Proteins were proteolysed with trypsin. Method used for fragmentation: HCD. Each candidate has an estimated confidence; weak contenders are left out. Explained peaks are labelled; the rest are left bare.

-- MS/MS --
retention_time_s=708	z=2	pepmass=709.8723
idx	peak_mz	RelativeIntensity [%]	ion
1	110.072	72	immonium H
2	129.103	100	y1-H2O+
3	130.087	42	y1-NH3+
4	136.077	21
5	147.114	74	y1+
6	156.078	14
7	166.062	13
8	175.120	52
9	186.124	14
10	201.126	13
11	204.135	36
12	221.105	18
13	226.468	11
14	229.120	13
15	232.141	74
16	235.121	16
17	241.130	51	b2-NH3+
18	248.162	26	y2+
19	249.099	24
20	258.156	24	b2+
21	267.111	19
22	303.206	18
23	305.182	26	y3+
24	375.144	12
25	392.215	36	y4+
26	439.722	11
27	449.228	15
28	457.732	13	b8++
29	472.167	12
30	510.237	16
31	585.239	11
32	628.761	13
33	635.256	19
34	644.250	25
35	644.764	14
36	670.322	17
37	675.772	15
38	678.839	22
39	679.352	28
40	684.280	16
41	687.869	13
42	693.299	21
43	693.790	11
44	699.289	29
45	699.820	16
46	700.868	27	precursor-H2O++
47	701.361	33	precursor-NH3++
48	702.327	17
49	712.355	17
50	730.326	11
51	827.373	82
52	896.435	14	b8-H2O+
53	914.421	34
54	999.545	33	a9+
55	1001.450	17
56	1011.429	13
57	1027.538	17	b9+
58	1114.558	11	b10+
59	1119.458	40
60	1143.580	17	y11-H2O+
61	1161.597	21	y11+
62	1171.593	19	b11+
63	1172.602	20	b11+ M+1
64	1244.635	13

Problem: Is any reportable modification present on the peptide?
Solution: The answer is no.

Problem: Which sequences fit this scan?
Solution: TRPHTFSSISGTK - 99%